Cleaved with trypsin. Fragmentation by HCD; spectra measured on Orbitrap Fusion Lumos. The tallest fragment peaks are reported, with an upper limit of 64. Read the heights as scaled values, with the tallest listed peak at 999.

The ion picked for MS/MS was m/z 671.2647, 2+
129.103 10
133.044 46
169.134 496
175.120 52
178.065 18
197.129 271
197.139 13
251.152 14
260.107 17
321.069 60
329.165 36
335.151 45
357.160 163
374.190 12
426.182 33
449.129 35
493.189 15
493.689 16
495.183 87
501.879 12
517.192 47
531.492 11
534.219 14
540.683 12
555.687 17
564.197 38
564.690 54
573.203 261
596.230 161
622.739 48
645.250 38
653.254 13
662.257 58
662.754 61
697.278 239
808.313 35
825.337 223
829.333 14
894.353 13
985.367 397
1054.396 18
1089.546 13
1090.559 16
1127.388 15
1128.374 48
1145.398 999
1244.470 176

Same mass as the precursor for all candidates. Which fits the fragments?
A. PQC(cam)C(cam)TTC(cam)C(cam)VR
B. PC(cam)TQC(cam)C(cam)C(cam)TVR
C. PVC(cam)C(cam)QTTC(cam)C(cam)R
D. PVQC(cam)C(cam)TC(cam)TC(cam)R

It is C, PVC(cam)C(cam)QTTC(cam)C(cam)R. Matches among the b and y ions: 3 for A, 3 for B, 16 for C and 10 for D.

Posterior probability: 0.99
Labelled peaks:
m/z 1145.398: y8
m/z 169.134: a2
m/z 985.367: y7
m/z 197.129: b2
m/z 573.203: y8++
m/z 697.278: y5
m/z 825.337: y6
m/z 1244.470: y9
m/z 357.160: b3
m/z 596.230: y4
m/z 495.183: y3
m/z 662.754: prec-NH3++
m/z 321.069: internal-C(cam)C(cam)
m/z 662.257: prec-H2O++
m/z 564.690: y8-NH3++
m/z 175.120: y1
m/z 622.739: y9++
m/z 1128.374: y8-NH3
m/z 517.192: b4
m/z 133.044: immonium C(cam)
m/z 335.151: y2
m/z 564.197: y8-H2O++
m/z 645.250: b5
m/z 329.165: a3
m/z 808.313: y6-NH3
m/z 449.129: internal-C(cam)C(cam)Q
m/z 260.107: internal-VC(cam)
m/z 493.689: y7++ M+1
m/z 1127.388: y8-H2O
m/z 493.189: y7++
m/z 829.333: b7-H2O